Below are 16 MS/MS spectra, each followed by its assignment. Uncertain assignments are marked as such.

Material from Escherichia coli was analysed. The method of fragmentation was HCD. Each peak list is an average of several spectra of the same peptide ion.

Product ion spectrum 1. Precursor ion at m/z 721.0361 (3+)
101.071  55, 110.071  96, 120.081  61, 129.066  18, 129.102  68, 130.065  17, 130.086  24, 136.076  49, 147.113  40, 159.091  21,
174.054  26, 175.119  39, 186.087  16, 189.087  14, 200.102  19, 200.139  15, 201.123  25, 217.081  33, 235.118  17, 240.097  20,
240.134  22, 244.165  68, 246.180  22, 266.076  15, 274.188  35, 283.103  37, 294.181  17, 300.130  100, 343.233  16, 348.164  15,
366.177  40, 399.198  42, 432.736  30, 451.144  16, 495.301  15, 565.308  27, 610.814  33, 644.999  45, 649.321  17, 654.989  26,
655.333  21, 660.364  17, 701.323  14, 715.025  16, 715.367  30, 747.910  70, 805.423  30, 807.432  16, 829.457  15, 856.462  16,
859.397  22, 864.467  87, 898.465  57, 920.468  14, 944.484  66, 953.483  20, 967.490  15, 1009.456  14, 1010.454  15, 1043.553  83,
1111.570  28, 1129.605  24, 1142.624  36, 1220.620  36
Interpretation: DLHWDIRPSPHFGTVEVR (90%)
Modified residues: none
Molecular formula: C98H145N29O27
Share of listed intensity explained: 33%
Species: Escherichia coli
Order taken from the database: D1-L2, I6-P10, G13-E16
Peak labels: 175.12 -> y(1), 274.19 -> y(2), 660.36 -> y(6), 807.43 -> y(7), 944.48 -> y(8), 747.91 -> y(13)++, 805.42 -> y(14)++, 898.47 -> y(15)++, 645.00 -> y(16)+++, 366.18 -> b(3), 348.16 -> b(3)-H2O, 201.12 -> a(2), 715.03 -> prec-H2O+++, 715.37 -> prec-NH3+++, 110.07 -> imm. H, 120.08 -> imm. F, 159.09 -> imm. W

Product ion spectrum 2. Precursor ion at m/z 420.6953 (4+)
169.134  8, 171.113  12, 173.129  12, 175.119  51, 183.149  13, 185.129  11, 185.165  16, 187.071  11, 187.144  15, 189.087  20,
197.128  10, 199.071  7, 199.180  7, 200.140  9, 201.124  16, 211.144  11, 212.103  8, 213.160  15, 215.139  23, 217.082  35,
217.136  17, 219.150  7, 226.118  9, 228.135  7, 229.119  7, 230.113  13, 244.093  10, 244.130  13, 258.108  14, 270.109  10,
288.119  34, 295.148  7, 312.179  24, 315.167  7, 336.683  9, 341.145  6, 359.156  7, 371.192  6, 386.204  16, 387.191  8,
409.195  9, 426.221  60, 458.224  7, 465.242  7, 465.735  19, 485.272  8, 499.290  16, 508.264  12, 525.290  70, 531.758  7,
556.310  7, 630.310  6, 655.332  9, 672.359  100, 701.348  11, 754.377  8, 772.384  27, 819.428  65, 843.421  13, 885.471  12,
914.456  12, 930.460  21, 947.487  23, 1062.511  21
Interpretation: DAALSC[Carbamidomethyl]DQFFVNHR (99%)
Modified residues: carbamidomethylation on C6
Molecular formula: C72H106N22O23S
Share of listed intensity explained: 56%
Species: Escherichia coli
Order taken from the database: D1-A2
Peak labels: 175.12 -> y(1), 312.18 -> y(2), 426.22 -> y(3), 525.29 -> y(4), 672.36 -> y(5), 336.68 -> y(5)++, 819.43 -> y(6), 947.49 -> y(7), 1062.51 -> y(8), 531.76 -> y(8)++, 187.07 -> b(2), 258.11 -> b(3), 371.19 -> b(4), 458.22 -> b(5), 295.15 -> y(2)-NH3, 409.20 -> y(3)-NH3, 508.26 -> y(4)-NH3, 655.33 -> y(5)-NH3, 930.46 -> y(7)-NH3, 465.74 -> y(7)-NH3++, 230.11 -> a(3), 173.13 -> int(LS-CO), 185.13 -> int(AL), 201.12 -> int(LS), 244.09 -> int(DQ)

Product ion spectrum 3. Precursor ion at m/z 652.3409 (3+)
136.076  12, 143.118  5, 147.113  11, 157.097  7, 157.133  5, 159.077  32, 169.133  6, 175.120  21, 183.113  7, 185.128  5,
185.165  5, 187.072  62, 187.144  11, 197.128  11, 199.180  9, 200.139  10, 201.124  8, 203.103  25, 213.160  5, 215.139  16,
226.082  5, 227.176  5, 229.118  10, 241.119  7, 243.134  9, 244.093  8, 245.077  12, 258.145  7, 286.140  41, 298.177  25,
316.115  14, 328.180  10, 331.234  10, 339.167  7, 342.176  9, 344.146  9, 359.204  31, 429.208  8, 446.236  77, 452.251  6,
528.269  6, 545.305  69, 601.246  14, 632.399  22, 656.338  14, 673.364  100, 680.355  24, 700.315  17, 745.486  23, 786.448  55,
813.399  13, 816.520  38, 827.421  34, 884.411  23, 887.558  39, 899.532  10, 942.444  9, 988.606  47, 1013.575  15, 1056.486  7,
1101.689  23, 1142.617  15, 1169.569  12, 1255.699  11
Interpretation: DAVADEVLENLLQVSPSR (99%)
Modified residues: none
Molecular formula: C83H139N23O31
Share of listed intensity explained: 64%
Species: Escherichia coli
Order taken from the database: D1-A2, A4-E6, P16-S17
Peak labels: 175.12 -> y(1), 359.20 -> y(3), 446.24 -> y(4), 545.31 -> y(5), 673.36 -> y(6), 786.45 -> y(7), 899.53 -> y(8), 1013.58 -> y(9), 1142.62 -> y(10), 1255.70 -> y(11), 187.07 -> b(2), 286.14 -> b(3), 601.25 -> b(6), 700.32 -> b(7), 813.40 -> b(8), 942.44 -> b(9), 1056.49 -> b(10), 1169.57 -> b(11), 342.18 -> y(3)-NH3, 429.21 -> y(4)-NH3, 656.34 -> y(6)-NH3, 328.18 -> y(6)-H2O++, 339.17 -> b(4)-H2O, 159.08 -> a(2), 258.15 -> a(3), 185.17 -> int(VL-CO), 199.18 -> int(LL-CO), 201.12 -> int(EV-CO), 213.16 -> int(VL), 215.14 -> int(LE-CO), 226.08 -> int(EN-H2O), 227.18 -> int(LL), 229.12 -> int(EV), 243.13 -> int(LE), 244.09 -> int(EN), 245.08 -> int(DE), 316.12 -> int(ADE), 344.15 -> int(DEV)

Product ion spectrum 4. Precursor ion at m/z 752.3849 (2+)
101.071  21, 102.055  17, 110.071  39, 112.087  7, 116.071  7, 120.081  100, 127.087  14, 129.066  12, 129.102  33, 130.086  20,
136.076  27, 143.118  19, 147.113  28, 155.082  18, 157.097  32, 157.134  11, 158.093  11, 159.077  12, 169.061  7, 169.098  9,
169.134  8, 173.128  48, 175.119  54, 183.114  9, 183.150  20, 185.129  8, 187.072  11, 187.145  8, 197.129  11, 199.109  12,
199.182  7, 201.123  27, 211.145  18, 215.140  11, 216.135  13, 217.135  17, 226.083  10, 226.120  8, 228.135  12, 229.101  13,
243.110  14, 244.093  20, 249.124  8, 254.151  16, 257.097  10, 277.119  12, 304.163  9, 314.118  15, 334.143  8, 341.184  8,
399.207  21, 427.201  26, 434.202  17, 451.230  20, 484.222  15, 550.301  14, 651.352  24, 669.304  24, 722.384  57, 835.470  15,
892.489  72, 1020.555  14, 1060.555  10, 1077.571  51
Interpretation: C[Pyro-carbamidomethyl]IGLGQGIATVFER (99%)
Modified residues: cyclised carbamidomethylation on C1
Share of listed intensity explained: 62%
Species: Escherichia coli
Order taken from the database: C1-I2
Peak labels: 175.12 -> y(1), 304.16 -> y(2), 451.23 -> y(3), 550.30 -> y(4), 651.35 -> y(5), 722.38 -> y(6), 835.47 -> y(7), 892.49 -> y(8), 1020.56 -> y(9), 1077.57 -> y(10), 257.10 -> b(2), 314.12 -> b(3), 427.20 -> b(4), 484.22 -> b(5), 669.30 -> b(7), 158.09 -> y(1)-NH3, 434.20 -> y(3)-NH3, 1060.56 -> y(10)-NH3, 229.10 -> a(2), 399.21 -> a(4), 157.13 -> int(IA-CO), 173.13 -> int(TV-CO), 183.11 -> int(TV-H2O), 185.13 -> int(IA), 201.12 -> int(TV), 228.14 -> int(GLG), 243.11 -> int(GQG), 249.12 -> int(FE-CO), 277.12 -> int(FE), 101.07 -> imm. Q, 102.06 -> imm. E, 112.09 -> imm. R-NH3, 120.08 -> imm. F

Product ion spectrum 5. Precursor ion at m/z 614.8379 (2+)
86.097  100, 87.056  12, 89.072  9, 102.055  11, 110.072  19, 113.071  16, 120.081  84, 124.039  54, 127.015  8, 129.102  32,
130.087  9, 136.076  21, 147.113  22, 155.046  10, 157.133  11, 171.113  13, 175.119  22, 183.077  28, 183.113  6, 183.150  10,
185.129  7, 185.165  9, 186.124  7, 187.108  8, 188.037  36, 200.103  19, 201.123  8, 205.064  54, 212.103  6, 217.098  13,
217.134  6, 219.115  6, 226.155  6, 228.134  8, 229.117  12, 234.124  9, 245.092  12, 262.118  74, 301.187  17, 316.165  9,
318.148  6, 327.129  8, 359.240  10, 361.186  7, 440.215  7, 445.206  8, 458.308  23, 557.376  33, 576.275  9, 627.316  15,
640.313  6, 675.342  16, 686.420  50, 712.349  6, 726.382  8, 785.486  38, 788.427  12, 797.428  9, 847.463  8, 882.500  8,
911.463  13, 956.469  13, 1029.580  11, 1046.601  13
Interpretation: AQFEVVHSLAK (90%)
Modified residues: none
Molecular formula: C56H89N15O16
Share of listed intensity explained: 30%
Species: Escherichia coli
Order taken from the database: A1-Q2, E4-A10
Peak labels: 147.11 -> y(1), 882.50 -> y(8), 1029.58 -> y(9), 200.10 -> b(2), 129.10 -> y(1)-H2O, 130.09 -> y(1)-NH3, 201.12 -> y(2)-NH3, 183.08 -> b(2)-NH3, 86.10 -> imm. L/I, 102.06 -> imm. E, 110.07 -> imm. H, 120.08 -> imm. F

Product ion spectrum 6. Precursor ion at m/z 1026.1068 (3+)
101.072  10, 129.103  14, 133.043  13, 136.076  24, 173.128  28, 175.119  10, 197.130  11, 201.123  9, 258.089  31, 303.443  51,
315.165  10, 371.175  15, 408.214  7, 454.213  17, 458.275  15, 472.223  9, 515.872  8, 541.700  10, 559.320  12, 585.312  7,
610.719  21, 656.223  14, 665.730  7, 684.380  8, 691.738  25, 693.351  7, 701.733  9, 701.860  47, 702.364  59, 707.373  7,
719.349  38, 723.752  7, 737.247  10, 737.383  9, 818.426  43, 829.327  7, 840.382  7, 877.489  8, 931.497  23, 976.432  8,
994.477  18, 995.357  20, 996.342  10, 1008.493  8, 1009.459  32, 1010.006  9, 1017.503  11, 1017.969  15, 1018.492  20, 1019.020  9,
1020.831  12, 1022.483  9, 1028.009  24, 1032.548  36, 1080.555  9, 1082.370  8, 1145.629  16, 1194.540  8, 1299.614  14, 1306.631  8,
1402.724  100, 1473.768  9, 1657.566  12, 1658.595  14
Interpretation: C[Carbamidomethyl]EPHC[Carbamidomethyl]C[Carbamidomethyl]ALSC[Carbamidomethyl]C[Carbamidomethyl]APAPC[Carbamidomethyl]LTLVC[Carbamidomethyl]TPVSR (90%)
Modified residues: carbamidomethylation on C1, carbamidomethylation on C5, carbamidomethylation on C6, carbamidomethylation on C10, carbamidomethylation on C11, carbamidomethylation on C16 and carbamidomethylation on C21
Molecular formula: C123H202N38O40S7
Share of listed intensity explained: 43%
Order taken from the database: C1-P13, P15-C16, P23-S25
Peak labels: 175.12 -> y(1), 458.28 -> y(4), 559.32 -> y(5), 719.35 -> y(6), 818.43 -> y(7), 931.50 -> y(8), 1032.55 -> y(9), 1145.63 -> y(10), 1402.72 -> y(12), 701.86 -> y(12)++, 1473.77 -> y(13), 737.38 -> y(13)++, 693.35 -> y(12)-NH3++, 133.04 -> a(1), 371.18 -> int(PC[Carbamidomethyl]L), 472.22 -> int(PC[Carbamidomethyl]LT), 585.31 -> int(PC[Carbamidomethyl]LTL), 684.38 -> int(PC[Carbamidomethyl]LTLV), 702.36 -> y(12)++ 13C

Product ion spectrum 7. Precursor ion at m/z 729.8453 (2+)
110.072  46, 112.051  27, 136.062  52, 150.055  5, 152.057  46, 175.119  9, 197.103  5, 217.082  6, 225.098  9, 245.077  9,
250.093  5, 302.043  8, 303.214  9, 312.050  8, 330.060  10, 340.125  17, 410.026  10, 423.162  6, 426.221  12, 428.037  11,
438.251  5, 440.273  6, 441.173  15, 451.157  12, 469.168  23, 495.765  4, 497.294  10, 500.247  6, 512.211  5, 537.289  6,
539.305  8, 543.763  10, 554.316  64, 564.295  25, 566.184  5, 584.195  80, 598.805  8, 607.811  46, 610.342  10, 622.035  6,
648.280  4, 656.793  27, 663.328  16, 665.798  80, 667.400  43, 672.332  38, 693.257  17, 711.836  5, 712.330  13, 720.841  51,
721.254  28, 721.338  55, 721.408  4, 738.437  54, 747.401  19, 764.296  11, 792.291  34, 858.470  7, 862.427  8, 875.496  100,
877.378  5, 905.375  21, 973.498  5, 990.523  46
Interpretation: DESHDHAIGGHRK (99%)
Modified residues: none
Molecular formula: C59H91N23O21
Share of listed intensity explained: 72%
Species: Escherichia coli
Order taken from the database: none
Peak labels: 303.21 -> y(2), 440.27 -> y(3), 497.29 -> y(4), 554.32 -> y(5), 667.40 -> y(6), 738.44 -> y(7), 875.50 -> y(8), 438.25 -> y(8)++, 990.52 -> y(9), 495.77 -> y(9)++, 564.30 -> y(10)++, 607.81 -> y(11)++, 672.33 -> y(12)++, 245.08 -> b(2), 469.17 -> b(4), 584.20 -> b(5), 721.25 -> b(6), 792.29 -> b(7), 905.38 -> b(8), 656.79 -> b(12)++, 537.29 -> y(5)-NH3, 721.41 -> y(7)-NH3, 858.47 -> y(8)-NH3, 973.50 -> y(9)-NH3, 598.81 -> y(11)-H2O++, 663.33 -> y(12)-H2O++, 451.16 -> b(4)-H2O, 566.18 -> b(5)-H2O, 648.28 -> b(12)-NH3++, 217.08 -> a(2), 441.17 -> a(4), 693.26 -> a(6), 764.30 -> a(7), 877.38 -> a(8), 720.84 -> prec-H2O++, 721.34 -> prec-NH3++, 197.10 -> int(SH-CO), 225.10 -> int(SH), 340.13 -> int(SHD), 110.07 -> imm. H

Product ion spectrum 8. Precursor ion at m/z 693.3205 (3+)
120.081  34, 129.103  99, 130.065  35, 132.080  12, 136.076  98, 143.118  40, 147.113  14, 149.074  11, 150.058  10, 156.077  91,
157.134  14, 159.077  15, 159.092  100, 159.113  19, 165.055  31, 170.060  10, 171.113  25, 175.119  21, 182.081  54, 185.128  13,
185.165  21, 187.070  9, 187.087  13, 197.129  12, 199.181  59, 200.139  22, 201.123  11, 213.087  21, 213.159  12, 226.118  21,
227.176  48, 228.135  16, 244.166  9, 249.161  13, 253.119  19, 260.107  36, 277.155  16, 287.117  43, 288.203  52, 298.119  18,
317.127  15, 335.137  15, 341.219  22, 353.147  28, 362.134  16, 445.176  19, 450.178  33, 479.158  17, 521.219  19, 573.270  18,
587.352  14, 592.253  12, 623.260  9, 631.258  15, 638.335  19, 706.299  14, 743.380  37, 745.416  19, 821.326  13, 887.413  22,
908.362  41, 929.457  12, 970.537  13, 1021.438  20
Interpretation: AVKPMSEWQLSDNAAYMH (99%)
Modified residues: none
Molecular formula: C91H136N24O28S2
Share of listed intensity explained: 39%
Order taken from the database: A1-V2, K3-E7
Peak labels: 156.08 -> y(1), 287.12 -> y(2), 450.18 -> y(3), 521.22 -> y(4), 592.25 -> y(5), 706.30 -> y(6), 821.33 -> y(7), 908.36 -> y(8), 1021.44 -> y(9), 171.11 -> b(2), 743.38 -> b(7), 929.46 -> b(8), 887.41 -> b(16)-H2O++, 143.12 -> a(2), 445.18 -> int(PMSE), 631.26 -> int(PMSEW), 136.08 -> imm. Y, 159.09 -> imm. W

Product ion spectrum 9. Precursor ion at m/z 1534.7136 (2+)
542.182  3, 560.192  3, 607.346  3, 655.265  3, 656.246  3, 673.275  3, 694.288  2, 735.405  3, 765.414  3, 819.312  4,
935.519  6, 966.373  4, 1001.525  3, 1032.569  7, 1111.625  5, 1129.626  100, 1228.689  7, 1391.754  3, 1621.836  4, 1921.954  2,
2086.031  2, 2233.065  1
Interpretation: DDNNTLYFYN[Deamidated]WTEYVPPGLLEQFTK (90%)
Modified residues: deamidation on N10
Molecular formula: C144H198N30O45
Share of listed intensity explained: 94%
Species: Escherichia coli
Order taken from the database: D1-T5, Y9-W11, T12-E13, G18-L19, L20-K25
Peak labels: 765.41 -> y(6), 935.52 -> y(8), 1032.57 -> y(9), 1129.63 -> y(10), 1228.69 -> y(11), 1391.75 -> y(12), 1621.84 -> y(14), 2086.03 -> y(17), 2233.07 -> y(18), 560.19 -> b(5), 673.28 -> b(6), 1111.63 -> y(10)-H2O, 542.18 -> b(5)-H2O, 655.27 -> b(6)-H2O, 656.25 -> b(6)-NH3, 819.31 -> b(7)-NH3, 966.37 -> b(8)-NH3, 607.35 -> int(PPGLLE)

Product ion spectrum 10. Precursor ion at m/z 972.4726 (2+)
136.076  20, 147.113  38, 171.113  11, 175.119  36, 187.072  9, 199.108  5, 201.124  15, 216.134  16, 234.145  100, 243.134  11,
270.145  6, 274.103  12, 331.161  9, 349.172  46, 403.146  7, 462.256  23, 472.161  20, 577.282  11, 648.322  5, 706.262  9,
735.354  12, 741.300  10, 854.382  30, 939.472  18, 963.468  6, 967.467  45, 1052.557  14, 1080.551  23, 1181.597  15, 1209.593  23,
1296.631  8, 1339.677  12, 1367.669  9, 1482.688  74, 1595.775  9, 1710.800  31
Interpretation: C[Pyro-carbamidomethyl]GDRPATLLLESADIDSK (99%)
Modified residues: cyclised carbamidomethylation on C1
Share of listed intensity explained: 87%
Species: Escherichia coli
Order taken from the database: C1-R4, P5-T7
Peak labels: 147.11 -> y(1), 234.15 -> y(2), 349.17 -> y(3), 462.26 -> y(4), 577.28 -> y(5), 648.32 -> y(6), 735.35 -> y(7), 472.16 -> b(4), 741.30 -> b(7), 854.38 -> b(8), 967.47 -> b(9), 1080.55 -> b(10), 1209.59 -> b(11), 1296.63 -> b(12), 1367.67 -> b(13), 1482.69 -> b(14), 1595.78 -> b(15), 1710.80 -> b(16), 216.13 -> y(2)-H2O, 331.16 -> y(3)-H2O, 939.47 -> a(9), 1052.56 -> a(10), 1181.60 -> a(11), 1339.68 -> a(13), 963.47 -> prec-H2O++, 187.07 -> int(AD), 243.13 -> int(LE), 270.15 -> int(PAT), 274.10 -> int(SAD), 403.15 -> int(ESAD)

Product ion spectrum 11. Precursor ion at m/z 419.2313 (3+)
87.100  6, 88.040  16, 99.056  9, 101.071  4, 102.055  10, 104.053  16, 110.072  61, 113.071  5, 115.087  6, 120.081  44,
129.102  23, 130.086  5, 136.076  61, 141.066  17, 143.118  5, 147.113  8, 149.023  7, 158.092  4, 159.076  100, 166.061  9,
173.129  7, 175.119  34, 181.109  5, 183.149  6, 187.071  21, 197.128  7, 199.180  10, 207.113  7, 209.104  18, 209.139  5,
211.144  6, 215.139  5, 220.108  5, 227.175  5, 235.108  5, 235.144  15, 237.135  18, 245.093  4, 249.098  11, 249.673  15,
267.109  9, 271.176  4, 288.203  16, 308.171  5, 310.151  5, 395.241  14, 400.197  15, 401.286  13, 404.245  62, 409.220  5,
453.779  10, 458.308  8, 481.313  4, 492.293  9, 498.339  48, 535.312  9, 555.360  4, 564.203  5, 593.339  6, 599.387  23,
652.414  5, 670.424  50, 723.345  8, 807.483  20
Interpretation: DAYVHATPLIR (99%)
Modified residues: none
Molecular formula: C57H90N16O16
Share of listed intensity explained: 72%
Species: Escherichia coli
Order taken from the database: D1-A2
Peak labels: 175.12 -> y(1), 288.20 -> y(2), 401.29 -> y(3), 498.34 -> y(4), 249.67 -> y(4)++, 599.39 -> y(5), 670.42 -> y(6), 807.48 -> y(7), 404.25 -> y(7)++, 453.78 -> y(8)++, 535.31 -> y(9)++, 187.07 -> b(2), 158.09 -> y(1)-NH3, 271.18 -> y(2)-NH3, 481.31 -> y(4)-NH3, 652.41 -> y(6)-H2O, 395.24 -> y(7)-H2O++, 88.04 -> a(1), 159.08 -> a(2), 181.11 -> int(HA-CO), 183.15 -> int(PL-CO), 199.18 -> int(LI-CO), 207.11 -> int(AY-CO), 209.10 -> int(HA), 209.14 -> int(VH-CO), 211.14 -> int(PL), 227.18 -> int(LI), 235.11 -> int(AY), 237.14 -> int(VH), 308.17 -> int(VHA), 310.15 -> int(HAT), 400.20 -> int(YVH), 409.22 -> int(VHAT), 110.07 -> imm. H, 136.08 -> imm. Y

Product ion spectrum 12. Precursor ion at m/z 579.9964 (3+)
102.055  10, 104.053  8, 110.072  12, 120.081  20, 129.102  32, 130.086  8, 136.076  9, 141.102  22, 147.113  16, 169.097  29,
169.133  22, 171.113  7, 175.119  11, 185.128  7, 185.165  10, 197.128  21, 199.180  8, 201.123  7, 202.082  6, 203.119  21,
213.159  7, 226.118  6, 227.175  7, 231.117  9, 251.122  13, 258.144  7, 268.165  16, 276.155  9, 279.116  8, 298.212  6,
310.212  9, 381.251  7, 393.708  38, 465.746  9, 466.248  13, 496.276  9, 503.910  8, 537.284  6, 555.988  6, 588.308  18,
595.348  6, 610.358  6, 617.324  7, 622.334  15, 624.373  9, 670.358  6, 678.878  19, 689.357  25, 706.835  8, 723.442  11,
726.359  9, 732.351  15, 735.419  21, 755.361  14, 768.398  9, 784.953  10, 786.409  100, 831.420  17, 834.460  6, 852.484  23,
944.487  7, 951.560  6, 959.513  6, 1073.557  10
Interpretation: APVILAVN[Deamidated]KVDNVQEK (99%)
Modified residues: deamidation on N8
Molecular formula: C77H132N20O25
Share of listed intensity explained: 24%
Species: Escherichia coli
Order taken from the database: A1-P2, L5-N8, N12-Q14
Peak labels: 147.11 -> y(1), 276.16 -> y(2), 617.32 -> y(5), 732.35 -> y(6), 831.42 -> y(7), 959.51 -> y(8), 169.10 -> b(2), 268.17 -> b(3), 381.25 -> b(4), 129.10 -> y(1)-H2O, 130.09 -> y(1)-NH3, 258.14 -> y(2)-H2O, 670.36 -> y(12)-H2O++, 141.10 -> a(2), 102.06 -> imm. E

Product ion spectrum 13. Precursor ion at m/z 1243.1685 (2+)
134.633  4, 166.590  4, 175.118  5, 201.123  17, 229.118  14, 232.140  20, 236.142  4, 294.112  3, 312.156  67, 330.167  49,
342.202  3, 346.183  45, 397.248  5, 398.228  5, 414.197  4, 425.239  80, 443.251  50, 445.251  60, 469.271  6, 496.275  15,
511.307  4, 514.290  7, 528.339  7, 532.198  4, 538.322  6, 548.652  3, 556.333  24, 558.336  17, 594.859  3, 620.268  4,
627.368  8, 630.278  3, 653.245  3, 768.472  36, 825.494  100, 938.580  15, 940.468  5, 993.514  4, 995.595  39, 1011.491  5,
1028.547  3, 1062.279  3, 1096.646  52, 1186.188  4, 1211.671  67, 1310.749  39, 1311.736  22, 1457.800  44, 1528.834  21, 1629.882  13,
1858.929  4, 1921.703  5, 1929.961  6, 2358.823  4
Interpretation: DLTLIANDTAFVDTGIGPLIVNGR (99%)
Modified residues: none
Molecular formula: C110H181N29O36
Share of listed intensity explained: 89%
Species: Escherichia coli
Order taken from the database: D1-L2, N7-D8, P18-L19
Peak labels: 175.12 -> y(1), 232.14 -> y(2), 346.18 -> y(3), 445.25 -> y(4), 558.34 -> y(5), 768.47 -> y(7), 825.49 -> y(8), 938.58 -> y(9), 995.60 -> y(10), 1096.65 -> y(11), 1211.67 -> y(12), 1310.75 -> y(13), 1457.80 -> y(14), 1528.83 -> y(15), 1629.88 -> y(16), 229.12 -> b(2), 330.17 -> b(3), 443.25 -> b(4), 556.33 -> b(5), 627.37 -> b(6), 312.16 -> b(3)-H2O, 425.24 -> b(4)-H2O, 538.32 -> b(5)-H2O, 940.47 -> b(9)-NH3, 1011.49 -> b(10)-NH3, 201.12 -> a(2), 528.34 -> a(5), 414.20 -> int(IAND), 1311.74 -> y(13) 13C

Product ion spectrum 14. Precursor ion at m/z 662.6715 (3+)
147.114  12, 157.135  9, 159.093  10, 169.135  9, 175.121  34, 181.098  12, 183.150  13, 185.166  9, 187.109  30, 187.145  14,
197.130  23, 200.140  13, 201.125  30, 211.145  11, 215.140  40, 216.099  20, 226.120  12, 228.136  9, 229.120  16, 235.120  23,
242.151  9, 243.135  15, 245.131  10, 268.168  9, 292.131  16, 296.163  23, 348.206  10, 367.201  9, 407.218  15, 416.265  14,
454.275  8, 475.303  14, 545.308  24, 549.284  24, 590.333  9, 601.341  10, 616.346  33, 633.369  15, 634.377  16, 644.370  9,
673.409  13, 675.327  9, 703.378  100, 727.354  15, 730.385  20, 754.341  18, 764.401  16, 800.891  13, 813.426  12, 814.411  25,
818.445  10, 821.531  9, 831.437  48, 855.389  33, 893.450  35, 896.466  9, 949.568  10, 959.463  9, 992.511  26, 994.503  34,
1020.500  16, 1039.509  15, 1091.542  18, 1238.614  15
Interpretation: DLMKIEYVYQSAEQLR (99%)
Modified residues: none
Molecular formula: C88H140N22O28S
Share of listed intensity explained: 51%
Species: Escherichia coli
Order taken from the database: D1-L2, M3-I5, Q14-L15
Peak labels: 175.12 -> y(1), 416.27 -> y(3), 545.31 -> y(4), 616.35 -> y(5), 703.38 -> y(6), 831.44 -> y(7), 994.50 -> y(8), 229.12 -> b(2), 601.34 -> b(5), 730.39 -> b(6), 893.45 -> b(7), 992.51 -> b(8), 813.43 -> y(7)-H2O, 814.41 -> y(7)-NH3, 407.22 -> y(7)-H2O++, 1238.61 -> y(10)-H2O, 201.13 -> a(2), 215.14 -> int(IE-CO), 216.10 -> int(QS), 242.15 -> int(QL), 243.14 -> int(IE), 245.13 -> int(LM), 292.13 -> int(YQ)

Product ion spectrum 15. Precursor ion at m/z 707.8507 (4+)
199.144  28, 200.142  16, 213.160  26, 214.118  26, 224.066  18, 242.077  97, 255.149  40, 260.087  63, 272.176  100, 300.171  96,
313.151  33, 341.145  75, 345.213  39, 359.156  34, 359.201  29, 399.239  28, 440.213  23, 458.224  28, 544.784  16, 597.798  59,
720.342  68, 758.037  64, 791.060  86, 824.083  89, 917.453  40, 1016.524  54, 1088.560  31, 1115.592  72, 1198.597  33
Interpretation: DGSVVVLGYTDRIGSDAYN[Deamidated]QGLSERR (90%)
Modified residues: deamidation on N19
Molecular formula: C119H190N36O44
Share of listed intensity explained: 55%
Species: Escherichia coli
Order taken from the database: D1-S3, G8-D16, A17-Q20, G21-R26
Peak labels: 359.20 -> y(6)++, 597.80 -> y(10)++, 720.34 -> y(19)+++, 758.04 -> y(20)+++, 791.06 -> y(21)+++, 824.08 -> y(22)+++, 260.09 -> b(3), 359.16 -> b(4), 458.22 -> b(5), 242.08 -> b(3)-H2O, 341.15 -> b(4)-H2O, 440.21 -> b(5)-H2O, 199.14 -> int(VV), 213.16 -> int(VL)

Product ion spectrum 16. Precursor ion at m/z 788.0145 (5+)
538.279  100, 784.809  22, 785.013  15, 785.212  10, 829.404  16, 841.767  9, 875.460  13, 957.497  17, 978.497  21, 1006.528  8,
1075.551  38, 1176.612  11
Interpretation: DESIRLDKPVMLGGPLAEDRGFILHTPPSNFASSIR (60%) / other (40%)
Peak labels: 978.50 -> y(9), 1075.55 -> y(10), 538.28 -> y(10)++, 829.40 -> b(7), 957.50 -> b(8)